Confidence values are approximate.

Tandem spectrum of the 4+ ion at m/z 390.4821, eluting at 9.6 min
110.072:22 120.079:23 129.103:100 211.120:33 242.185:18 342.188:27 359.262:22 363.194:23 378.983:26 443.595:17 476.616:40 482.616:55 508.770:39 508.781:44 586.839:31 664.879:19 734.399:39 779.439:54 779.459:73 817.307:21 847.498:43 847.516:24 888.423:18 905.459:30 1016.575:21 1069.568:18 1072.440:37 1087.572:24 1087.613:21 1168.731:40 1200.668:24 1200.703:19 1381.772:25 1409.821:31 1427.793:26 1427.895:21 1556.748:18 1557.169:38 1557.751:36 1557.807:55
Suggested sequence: ARNFERNKAIKVI
Conf.: high
Molecular formula: C69H119N23O18; Precursor mass error: -7.1 ppm; Bond coverage: 7 of 12; Taxon: Homo sapiens; Observed mass: 1557.899 Da; Residues whose order the peaks leave open: A1-N3, F4-N7
Fragment assignments:
110.072 22 ?
120.079 23 imm F
129.103 100 ?
211.120 33 b2-NH3
242.185 18 ?
342.188 27 b3
359.262 22 y3
363.194 23 b9^3
378.983 26 ?
443.595 17 b11^3
476.616 40 b12^3
482.616 55 ?
508.770 39 b8^2
508.781 44 ?
586.839 31 ?
664.879 19 b11^2
734.399 39 ?
779.439 54 ?
779.459 73 ?
817.307 21 ?
847.498 43 ?
847.516 24 ?
888.423 18 b7
905.459 30 ?
1016.575 21 b8
1069.568 18 b9-H2O
1072.440 37 ?
1087.572 24 b9
1087.613 21 ?
1168.731 40 ?
1200.668 24 b10
1200.703 19 y10-NH3
1381.772 25 ?
1409.821 31 b12-H2O
1427.793 26 b12
1427.895 21 ?
1556.748 18 ?
1557.169 38 ?
1557.751 36 ?
1557.807 55 ?

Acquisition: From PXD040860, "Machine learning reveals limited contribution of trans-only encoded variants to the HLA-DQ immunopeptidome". Taxonomy: Homo sapiens. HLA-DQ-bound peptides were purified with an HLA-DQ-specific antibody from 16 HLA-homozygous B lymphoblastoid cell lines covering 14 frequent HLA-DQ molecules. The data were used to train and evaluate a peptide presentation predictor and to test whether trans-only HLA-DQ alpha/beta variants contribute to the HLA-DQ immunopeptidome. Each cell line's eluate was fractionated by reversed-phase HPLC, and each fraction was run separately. Sample conditions: run type: fraction series; strain: IHW09060; material: HLA-homozygous B lymphoblastoid cells; medium: RPMI with 15% fetal bovine serum and sodium pyruvate; extract: HLA-DQ-bound peptides (SPVL3 antibody affinity eluate); fraction: RP-HPLC fraction 18. The analysis was done without digesting the sample with a protease. Measurements were performed with TripleTOF 5600 as the instrument.